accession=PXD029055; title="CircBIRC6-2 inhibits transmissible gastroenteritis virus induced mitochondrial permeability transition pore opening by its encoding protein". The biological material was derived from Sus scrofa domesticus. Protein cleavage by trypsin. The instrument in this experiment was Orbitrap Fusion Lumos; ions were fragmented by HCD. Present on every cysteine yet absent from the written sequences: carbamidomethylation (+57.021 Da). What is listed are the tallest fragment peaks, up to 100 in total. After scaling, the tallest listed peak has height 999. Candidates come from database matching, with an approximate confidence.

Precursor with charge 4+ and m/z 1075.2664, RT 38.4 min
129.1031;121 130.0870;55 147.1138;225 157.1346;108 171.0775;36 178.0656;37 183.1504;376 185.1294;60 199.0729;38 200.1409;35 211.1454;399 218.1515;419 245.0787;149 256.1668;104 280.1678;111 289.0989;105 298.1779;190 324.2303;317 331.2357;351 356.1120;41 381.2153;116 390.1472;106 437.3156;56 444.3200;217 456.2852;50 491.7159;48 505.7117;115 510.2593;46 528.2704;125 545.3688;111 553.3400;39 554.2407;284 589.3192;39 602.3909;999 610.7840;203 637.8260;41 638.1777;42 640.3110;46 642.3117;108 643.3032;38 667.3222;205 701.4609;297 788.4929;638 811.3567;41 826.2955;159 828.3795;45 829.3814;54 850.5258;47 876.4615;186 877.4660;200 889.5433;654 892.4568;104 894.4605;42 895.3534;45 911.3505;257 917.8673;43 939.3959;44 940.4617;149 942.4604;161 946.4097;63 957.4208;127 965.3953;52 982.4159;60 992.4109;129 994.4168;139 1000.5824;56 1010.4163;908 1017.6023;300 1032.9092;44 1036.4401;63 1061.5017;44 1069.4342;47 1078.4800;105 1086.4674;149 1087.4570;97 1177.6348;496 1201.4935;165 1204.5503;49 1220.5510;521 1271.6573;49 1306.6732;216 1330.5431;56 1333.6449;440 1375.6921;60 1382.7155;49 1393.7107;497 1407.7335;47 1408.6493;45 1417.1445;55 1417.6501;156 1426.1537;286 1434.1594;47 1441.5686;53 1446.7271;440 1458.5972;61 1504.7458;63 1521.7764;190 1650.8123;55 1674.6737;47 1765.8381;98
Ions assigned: 129.10 = y1-18, 130.09 = y1-17, 147.11 = y1, 157.13 = a2, 183.15 = int(PL-28), 185.13 = b2, 200.14 = y2-18, 211.15 = int(PL), 218.15 = y2, 245.08 = int(ED), 256.17 = b3, 280.17 = int(PLS-18), 289.10 = int(CQ), 298.18 = int(PLS), 324.23 = int(PLL), 331.24 = y3, 390.15 = int(CQT), 437.32 = int(PLLL), 444.32 = y4, 528.27 = int(PLSTE), 545.37 = y5, 589.32 = y11^2+, 602.39 = y6, 642.31 = int(PLSTEN), 701.46 = y7, 788.49 = y8, 889.54 = y9, 911.35 = b8, 982.42 = a9, 992.41 = b9-18, 1000.58 = y10-17, 1010.42 = b9, 1017.60 = y10, 1177.63 = y11, 1220.55 = b11, 1306.67 = y12, 1333.64 = b12, 1375.69 = y13-18, 1393.71 = y13, 1417.14 = y26-18^2+, 1417.65 = y26-17^2+, 1426.15 = y26^2+, 1446.73 = b13, 1504.75 = y14-17, 1521.78 = y14, 1650.81 = y15, 1765.84 = y16
Candidate peptides:
* AIASCTCM(ox)VPLLLPLSTENGEEEDEQSECQTSVGTLLAK via the M+1 peak	95%
* AIASCTCM(ox)VPLLLPLSTEN(deam)GEEEDEQSECQTSVGTLLAK	5%
PTMs: oxidation on M8; Elemental formula: C177H294N46O69S4; Cleavages seen: 23 of 38; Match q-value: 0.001; Residues the ladder does not order: A1-I2, S4-M8, P10-L11, P14-E23